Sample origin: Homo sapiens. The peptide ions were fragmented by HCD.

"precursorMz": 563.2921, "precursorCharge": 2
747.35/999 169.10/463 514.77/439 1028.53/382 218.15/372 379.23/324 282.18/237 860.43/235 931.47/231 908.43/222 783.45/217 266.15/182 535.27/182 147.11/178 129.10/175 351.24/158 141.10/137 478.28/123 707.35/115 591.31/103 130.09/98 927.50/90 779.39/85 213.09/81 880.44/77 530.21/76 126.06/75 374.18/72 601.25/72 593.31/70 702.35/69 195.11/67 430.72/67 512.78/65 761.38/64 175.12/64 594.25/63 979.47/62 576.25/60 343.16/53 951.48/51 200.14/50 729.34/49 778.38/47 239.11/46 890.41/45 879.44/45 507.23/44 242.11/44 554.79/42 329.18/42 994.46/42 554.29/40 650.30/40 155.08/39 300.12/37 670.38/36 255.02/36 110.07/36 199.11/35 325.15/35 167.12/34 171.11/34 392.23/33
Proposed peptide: PPALPDSTEAK 99%
Mods: none | Formula: C49H80N12O18 | Monoisotopic mass: 1124.5714 Da | Share of listed intensity explained: 79% | Backbone bonds with an ion: 9 of 10 | Protein match: Mucin-20 (MUC20, Q8N307) | Order not fixed by the main ion series: S7-T8
Ion assignments: y1-H2O+ 129.10 | y1-NH3+ 130.09 | internal PA-CO 141.10 | y1+ 147.11 | a2+ 167.12 | internal PA 169.10 | b2+ 195.11 | y2-H2O+ 200.14 | internal PD 213.09 | y2+ 218.15 | b3+ 266.15 | internal PAL 282.18 | internal PDS 300.12 | y3-H2O+ 329.18 | a4+ 351.24 | y7++ 374.18 | b4+ 379.23 | y8++ 430.72 | y10++ 514.77 | internal PDSTE 530.21 | y5+ 535.27 | parent-H2O++ 554.29 | parent-H2O++ isotope 554.79 | b6+ 591.31 | internal PDSTEA 601.25 | y6+ 650.30 | y7-H2O+ 729.34 | y7+ 747.35 | b8-H2O+ 761.38 | b8+ 779.39 | y8+ 860.43 | a9+ 880.44 | b9+ 908.43 | y9+ 931.47 | a10+ 951.48 | b10+ 979.47 | y10+ 1028.53